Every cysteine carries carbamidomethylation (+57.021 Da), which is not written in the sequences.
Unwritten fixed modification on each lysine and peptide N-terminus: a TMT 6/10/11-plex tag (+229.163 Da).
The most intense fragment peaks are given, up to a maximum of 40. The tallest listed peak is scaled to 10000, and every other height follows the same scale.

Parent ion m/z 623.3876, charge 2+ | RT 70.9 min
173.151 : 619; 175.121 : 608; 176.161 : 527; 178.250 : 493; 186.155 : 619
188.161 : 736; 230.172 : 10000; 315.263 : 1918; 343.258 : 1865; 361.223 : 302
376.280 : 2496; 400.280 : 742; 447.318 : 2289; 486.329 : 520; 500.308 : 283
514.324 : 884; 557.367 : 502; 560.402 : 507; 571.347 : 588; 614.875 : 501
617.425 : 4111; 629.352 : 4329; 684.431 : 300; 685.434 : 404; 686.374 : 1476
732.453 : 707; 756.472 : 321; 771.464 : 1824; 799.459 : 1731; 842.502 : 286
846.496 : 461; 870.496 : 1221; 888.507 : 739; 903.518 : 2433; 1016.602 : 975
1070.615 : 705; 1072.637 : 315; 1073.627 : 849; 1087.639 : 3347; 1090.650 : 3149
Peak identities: 230.172 cleaved tag, 315.263 a1, 343.258 b1, 376.280 y1, 400.280 b2, 447.318 y2, 486.329 a3, 514.324 b3, 560.402 y3, 614.875 p-NH3++, 617.425 y4, 629.352 b4, 686.374 b5, 732.453 y5, 771.464 a6, 799.459 b6, 842.502 a7, 846.496 y6, 870.496 b7, 903.518 y7
Peptide call: LGNDGLAK [very high, 99%]
Mods: only the fixed ones
Molecular formula: C49[13C]8H98N12[15N]2O16
Intensity explained: 71%
Backbone bonds with an ion: 7 of 7
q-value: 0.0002
Species: Desulfitobacterium hafniense
Apparently also in the isolation window: GVNALAESVR, charge 2, m/z 622.87; its peaks: 175.121 y1, 361.223 y3, 500.308 b3, 571.347 b4, 684.431 b5, 1070.615 b9

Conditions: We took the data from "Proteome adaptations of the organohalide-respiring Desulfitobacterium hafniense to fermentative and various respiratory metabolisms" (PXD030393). The sample was taken from Desulfitobacterium hafniense DCB-2. Experimental condition: strain: DCB-2; material: cells; extract: OFF-Gel peptide fraction; fraction: 07. Proteolysis: trypsin. MS/MS on Orbitrap Fusion Lumos, fragmentation by HCD.